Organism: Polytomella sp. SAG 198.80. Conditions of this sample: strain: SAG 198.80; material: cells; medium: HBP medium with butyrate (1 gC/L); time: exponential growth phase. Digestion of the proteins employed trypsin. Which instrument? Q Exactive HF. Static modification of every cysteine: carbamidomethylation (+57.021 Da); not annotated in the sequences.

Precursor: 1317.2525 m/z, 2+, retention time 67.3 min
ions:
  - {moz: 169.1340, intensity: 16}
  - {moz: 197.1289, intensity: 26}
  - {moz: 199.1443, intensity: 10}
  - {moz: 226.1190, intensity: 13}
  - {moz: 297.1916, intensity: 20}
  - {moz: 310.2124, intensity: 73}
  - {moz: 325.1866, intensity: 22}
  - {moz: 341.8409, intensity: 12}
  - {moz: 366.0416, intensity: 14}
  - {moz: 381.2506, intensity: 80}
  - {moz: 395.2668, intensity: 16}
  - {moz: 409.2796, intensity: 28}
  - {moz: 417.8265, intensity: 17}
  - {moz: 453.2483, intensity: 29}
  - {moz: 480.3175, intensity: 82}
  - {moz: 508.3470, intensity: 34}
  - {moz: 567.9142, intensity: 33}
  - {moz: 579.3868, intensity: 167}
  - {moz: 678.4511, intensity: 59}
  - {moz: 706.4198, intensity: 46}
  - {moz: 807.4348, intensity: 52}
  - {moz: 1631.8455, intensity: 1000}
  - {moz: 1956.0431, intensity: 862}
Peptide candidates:
  VVVPVLAPGAVPAAAAAAATEILFTDAK	60%
Neutral mass: 2632.490 Da
Annotated peaks:
mz,ion
1631.8455,y17
1956.0431,y21
199.1443,b2
395.2668,b4
678.4511,b7
807.4348,y17-H2O^2
169.1340,int VP-CO
197.1289,int VP
226.1190,int APG
310.2124,int PVL
325.1866,int PGAV
381.2506,int PVLA
409.2796,int VPVL
453.2483,int PAAAAA